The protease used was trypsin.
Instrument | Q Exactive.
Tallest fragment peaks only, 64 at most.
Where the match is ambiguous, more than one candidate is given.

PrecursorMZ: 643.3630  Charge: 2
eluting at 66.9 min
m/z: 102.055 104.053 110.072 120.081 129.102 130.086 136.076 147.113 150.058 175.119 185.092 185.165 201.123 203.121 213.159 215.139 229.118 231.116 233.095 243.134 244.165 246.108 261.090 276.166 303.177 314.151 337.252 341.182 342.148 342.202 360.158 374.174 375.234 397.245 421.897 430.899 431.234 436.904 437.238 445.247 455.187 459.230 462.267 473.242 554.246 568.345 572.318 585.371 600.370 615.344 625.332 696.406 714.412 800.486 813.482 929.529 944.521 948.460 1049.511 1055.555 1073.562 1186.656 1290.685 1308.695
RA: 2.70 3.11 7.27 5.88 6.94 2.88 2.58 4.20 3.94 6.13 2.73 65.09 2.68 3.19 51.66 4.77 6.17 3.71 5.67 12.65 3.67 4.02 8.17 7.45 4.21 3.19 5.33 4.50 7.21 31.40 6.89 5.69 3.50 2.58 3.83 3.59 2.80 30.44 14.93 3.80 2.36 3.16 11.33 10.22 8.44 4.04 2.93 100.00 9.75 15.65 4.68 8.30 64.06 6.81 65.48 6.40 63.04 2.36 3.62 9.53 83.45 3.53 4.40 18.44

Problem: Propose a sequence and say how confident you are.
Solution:
#1 VLEMVEPLVTR (confidence 0.99)

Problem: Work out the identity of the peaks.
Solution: 175.12 is y1, 276.17 is y2, 375.23 is y3, 585.37 is y5, 714.41 is y6, 813.48 is y7, 944.52 is y8, 1073.56 is y9, 1186.66 is y10, 213.16 is b2, 342.20 is b3, 473.24 is b4, 568.35 is y5-NH3, 696.41 is y6-H2O, 1055.56 is y9-H2O, 185.17 is a2, 445.25 is a4, 201.12 is internal-VT, 203.12 is internal-MV-CO, 215.14 is internal-LE-CO, 229.12 is internal-VE, 231.12 is internal-MV, 233.10 is internal-EM-CO, 243.13 is internal-LE, 261.09 is internal-EM, 342.15 is internal-EMV-H2O, 360.16 is internal-EMV, 374.17 is internal-LEM, 102.06 is immonium E, 104.05 is immonium M

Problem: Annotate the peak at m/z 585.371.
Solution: Ion y5 is the peak at m/z 585.371: the last 5 residues (PLVTR), charge 1+.